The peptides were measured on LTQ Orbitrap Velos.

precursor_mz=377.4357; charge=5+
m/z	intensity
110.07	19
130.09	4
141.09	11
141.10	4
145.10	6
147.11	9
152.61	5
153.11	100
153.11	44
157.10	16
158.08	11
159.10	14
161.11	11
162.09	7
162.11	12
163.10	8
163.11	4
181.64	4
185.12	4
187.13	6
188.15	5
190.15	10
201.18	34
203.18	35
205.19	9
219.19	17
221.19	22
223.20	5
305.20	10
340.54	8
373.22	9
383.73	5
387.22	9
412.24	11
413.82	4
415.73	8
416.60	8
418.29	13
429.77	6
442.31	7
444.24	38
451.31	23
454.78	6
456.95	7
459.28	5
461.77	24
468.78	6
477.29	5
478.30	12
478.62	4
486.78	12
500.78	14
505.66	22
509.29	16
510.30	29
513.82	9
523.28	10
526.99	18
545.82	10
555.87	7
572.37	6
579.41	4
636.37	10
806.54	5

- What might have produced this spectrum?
  - (+304.21)-AM(+15.99)IHGGLK(+304.21)K(+304.21): 99%

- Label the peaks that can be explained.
  444.24 (b6++), 451.31 (y1+), 110.07 (Imm-H), 500.78 (b7++), 523.28 (b2+), 636.37 (b3+), 387.22 (b4++), 415.73 (b5++), 416.60 (y6+++), 442.31 (y2++), 555.87 (y5++), 572.37 (b3-CH4SO+), 459.28 (b2-CH4SO+)

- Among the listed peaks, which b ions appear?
  b2, b3, b4, b5, b6 and b7.

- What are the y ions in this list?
  y1, y2, y5 and y6.

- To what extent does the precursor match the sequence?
  Since the calculated m/z is 377.4391, the error works out to -9.0 ppm.

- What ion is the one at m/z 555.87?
  That's y5++ at m/z 555.87, in other words the last 5 residues (GGLKK), charge 2+.